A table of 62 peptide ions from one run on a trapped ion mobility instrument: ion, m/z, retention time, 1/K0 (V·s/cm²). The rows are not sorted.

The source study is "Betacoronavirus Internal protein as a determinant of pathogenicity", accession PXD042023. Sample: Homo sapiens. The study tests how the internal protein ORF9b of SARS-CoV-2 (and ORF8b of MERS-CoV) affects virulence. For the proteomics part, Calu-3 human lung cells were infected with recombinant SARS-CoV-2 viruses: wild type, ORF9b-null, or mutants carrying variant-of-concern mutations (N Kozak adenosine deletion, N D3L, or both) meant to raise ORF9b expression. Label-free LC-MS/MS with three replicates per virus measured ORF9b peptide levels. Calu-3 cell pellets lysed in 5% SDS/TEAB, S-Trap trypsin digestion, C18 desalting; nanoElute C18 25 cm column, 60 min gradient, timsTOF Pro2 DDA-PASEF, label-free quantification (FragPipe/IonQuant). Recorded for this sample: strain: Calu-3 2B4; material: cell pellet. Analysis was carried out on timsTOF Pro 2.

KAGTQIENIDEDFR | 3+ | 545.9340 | 28.1 min | 0.807
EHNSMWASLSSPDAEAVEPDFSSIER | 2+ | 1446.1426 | 44.8 min | 1.404
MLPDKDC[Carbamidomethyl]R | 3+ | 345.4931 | 9.9 min | 0.703
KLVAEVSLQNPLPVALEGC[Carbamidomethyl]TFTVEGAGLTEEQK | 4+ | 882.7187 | 49.7 min | 1.141
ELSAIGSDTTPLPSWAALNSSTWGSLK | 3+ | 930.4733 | 52.2 min | 1.178
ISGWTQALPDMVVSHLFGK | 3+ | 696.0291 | 52.5 min | 0.966
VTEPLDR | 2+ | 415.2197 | 14.5 min | 0.763
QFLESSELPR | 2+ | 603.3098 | 31.8 min | 0.954
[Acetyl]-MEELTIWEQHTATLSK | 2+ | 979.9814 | 49.4 min | 1.238
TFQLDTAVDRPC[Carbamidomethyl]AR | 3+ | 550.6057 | 28.0 min | 0.835
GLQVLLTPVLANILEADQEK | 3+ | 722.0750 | 56.4 min | 0.998
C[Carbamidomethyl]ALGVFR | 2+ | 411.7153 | 27.0 min | 0.778
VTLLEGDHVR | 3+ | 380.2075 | 21.3 min | 0.739
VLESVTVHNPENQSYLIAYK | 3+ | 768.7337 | 37.0 min | 1.007
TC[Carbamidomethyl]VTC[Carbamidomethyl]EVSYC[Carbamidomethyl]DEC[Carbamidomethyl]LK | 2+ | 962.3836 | 29.9 min | 1.127
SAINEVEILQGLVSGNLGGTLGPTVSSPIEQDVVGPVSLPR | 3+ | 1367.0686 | 57.8 min | 1.223
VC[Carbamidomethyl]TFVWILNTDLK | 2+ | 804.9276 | 51.2 min | 1.084
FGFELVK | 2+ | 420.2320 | 38.1 min | 0.766
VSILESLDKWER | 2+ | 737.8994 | 42.2 min | 1.068
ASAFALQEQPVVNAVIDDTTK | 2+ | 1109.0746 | 46.6 min | 1.255
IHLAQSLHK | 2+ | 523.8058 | 12.0 min | 0.875
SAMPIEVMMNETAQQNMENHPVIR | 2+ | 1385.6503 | 43.5 min | 1.457
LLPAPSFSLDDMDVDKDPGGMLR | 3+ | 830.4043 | 47.7 min | 1.037
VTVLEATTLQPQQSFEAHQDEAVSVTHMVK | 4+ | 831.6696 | 40.3 min | 1.066
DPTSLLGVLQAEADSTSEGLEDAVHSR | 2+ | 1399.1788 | 54.2 min | 1.498
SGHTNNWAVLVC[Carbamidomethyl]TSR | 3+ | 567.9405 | 30.0 min | 0.868
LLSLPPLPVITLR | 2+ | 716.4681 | 53.8 min | 1.032
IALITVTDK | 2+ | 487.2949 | 39.7 min | 0.821
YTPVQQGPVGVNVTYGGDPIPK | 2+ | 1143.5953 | 39.5 min | 1.236
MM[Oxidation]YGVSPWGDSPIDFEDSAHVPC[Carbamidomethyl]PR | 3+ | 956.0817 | 45.0 min | 1.069
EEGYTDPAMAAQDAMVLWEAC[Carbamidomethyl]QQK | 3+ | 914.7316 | 50.5 min | 1.121
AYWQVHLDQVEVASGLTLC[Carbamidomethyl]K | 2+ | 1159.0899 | 45.2 min | 1.291
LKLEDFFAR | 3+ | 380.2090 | 40.5 min | 0.758
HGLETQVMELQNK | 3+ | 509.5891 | 26.3 min | 0.798
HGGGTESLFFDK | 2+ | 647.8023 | 27.0 min | 0.931
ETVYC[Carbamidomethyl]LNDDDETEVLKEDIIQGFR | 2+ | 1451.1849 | 48.1 min | 1.421
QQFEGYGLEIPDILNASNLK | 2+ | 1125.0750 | 51.9 min | 1.263
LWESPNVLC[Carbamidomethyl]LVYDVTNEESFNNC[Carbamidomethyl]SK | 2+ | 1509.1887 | 55.5 min | 1.440
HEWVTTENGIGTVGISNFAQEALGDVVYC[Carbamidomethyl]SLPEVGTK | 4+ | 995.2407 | 54.1 min | 1.203
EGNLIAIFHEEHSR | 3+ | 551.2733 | 31.0 min | 0.846
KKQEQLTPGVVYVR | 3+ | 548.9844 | 21.0 min | 0.830
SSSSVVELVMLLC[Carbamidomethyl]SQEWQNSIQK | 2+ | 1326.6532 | 55.4 min | 1.371
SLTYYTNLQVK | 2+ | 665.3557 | 33.8 min | 0.994
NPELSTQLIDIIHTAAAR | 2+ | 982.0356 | 47.4 min | 1.273
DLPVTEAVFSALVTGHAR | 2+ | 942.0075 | 51.0 min | 1.235
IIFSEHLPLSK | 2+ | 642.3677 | 35.8 min | 0.991
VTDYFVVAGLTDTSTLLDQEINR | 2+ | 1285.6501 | 53.9 min | 1.349
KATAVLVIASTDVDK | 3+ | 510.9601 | 30.1 min | 0.857
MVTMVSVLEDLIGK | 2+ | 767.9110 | 57.4 min | 1.034
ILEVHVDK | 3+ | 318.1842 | 19.0 min | 0.714
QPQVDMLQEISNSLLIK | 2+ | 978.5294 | 53.0 min | 1.188
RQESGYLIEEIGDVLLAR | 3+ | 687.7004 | 51.9 min | 0.976
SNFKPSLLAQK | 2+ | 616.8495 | 22.3 min | 0.931
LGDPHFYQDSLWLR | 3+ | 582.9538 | 42.3 min | 0.830
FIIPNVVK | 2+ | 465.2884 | 39.0 min | 0.806
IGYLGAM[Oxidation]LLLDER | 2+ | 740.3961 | 45.4 min | 1.069
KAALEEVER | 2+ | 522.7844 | 12.4 min | 0.843
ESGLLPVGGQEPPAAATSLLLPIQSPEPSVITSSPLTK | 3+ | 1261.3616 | 54.2 min | 1.273
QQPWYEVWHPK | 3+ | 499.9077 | 36.9 min | 0.774
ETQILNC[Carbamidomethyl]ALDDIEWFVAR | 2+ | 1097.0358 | 57.4 min | 1.241
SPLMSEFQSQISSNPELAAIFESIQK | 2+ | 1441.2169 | 55.9 min | 1.431
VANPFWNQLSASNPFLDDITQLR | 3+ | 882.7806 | 55.9 min | 1.010